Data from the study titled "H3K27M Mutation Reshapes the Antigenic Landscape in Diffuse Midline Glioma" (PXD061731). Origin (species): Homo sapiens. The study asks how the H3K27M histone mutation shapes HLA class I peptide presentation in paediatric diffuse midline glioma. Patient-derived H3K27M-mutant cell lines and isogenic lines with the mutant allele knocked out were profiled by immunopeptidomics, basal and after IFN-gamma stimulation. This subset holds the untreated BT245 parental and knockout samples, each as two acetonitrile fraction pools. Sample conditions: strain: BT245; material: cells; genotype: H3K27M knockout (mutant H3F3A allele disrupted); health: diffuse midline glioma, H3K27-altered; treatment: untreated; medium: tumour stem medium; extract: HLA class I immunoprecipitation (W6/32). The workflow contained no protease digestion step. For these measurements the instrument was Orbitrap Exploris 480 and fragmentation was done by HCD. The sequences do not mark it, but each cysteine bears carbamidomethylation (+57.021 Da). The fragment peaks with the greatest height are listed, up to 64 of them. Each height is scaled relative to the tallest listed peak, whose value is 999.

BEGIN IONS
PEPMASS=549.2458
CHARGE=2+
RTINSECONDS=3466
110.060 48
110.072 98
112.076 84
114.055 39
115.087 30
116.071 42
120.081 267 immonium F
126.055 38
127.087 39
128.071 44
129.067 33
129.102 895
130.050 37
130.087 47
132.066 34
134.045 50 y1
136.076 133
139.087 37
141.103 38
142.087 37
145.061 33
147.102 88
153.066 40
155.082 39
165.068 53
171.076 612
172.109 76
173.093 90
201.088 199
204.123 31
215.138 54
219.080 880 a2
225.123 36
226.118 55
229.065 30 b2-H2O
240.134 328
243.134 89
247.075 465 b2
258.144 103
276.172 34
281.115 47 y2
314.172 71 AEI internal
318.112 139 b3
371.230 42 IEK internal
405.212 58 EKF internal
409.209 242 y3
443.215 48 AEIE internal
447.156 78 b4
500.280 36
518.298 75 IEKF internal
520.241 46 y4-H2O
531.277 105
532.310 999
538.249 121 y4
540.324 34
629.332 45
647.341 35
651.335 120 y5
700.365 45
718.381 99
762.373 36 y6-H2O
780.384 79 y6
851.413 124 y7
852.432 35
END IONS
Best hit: DMAEIEKFD
Certainty: 0.99
Modifications: none
Calculated mass: 1096.4747 Da
Precursor error: +2.2 ppm
Share of listed intensity explained: 37%
From protein: Thymosin beta-4 (TMSB4X, P62328)
Position in protein: 6-14
Taxon: Homo sapiens
Measured neutral mass: 1096.477 Da
Residues the ladder does not order: D1-M2